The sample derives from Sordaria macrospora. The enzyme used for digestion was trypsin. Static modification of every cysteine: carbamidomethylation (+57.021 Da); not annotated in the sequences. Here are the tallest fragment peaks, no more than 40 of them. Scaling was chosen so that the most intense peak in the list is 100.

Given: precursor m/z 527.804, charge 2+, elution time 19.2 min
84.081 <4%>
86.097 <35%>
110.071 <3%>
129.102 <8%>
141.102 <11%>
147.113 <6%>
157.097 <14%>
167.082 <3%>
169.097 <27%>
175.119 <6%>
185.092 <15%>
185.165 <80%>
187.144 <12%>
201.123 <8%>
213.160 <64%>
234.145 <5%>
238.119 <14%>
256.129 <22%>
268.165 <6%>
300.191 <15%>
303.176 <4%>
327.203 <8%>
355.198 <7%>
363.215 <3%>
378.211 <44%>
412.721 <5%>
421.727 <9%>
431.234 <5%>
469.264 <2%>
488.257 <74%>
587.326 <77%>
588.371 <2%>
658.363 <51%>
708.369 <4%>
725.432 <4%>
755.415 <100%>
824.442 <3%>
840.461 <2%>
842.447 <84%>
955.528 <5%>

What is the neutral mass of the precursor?
The calculation (m/z − 1.00728) × 2 returns 1053.593 Da.

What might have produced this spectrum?
VLSPAVGQGAR 0.99

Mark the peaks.
86.10 [immonium L/I], 129.10 [internal VG-CO], 141.10 [internal PA-CO], 157.10 [internal VG], 167.08 [internal SP-H2O], 169.10 [internal PA], 175.12 [y1], 185.09 [internal SP], 185.17 [a2], 201.12 [internal LS], 213.16 [b2], 238.12 [internal SPA-H2O], 256.13 [internal SPA], 268.17 [internal PAV], 300.19 [b3], 303.18 [y3], 355.20 [internal SPAV], 378.21 [y8++], 412.72 [y9-H2O++], 421.73 [y9++], 431.23 [y4], 469.26 [y10-H2O++], 488.26 [y5], 587.33 [y6], 658.36 [y7], 755.42 [y8], 824.44 [y9-H2O], 842.45 [y9], 955.53 [y10]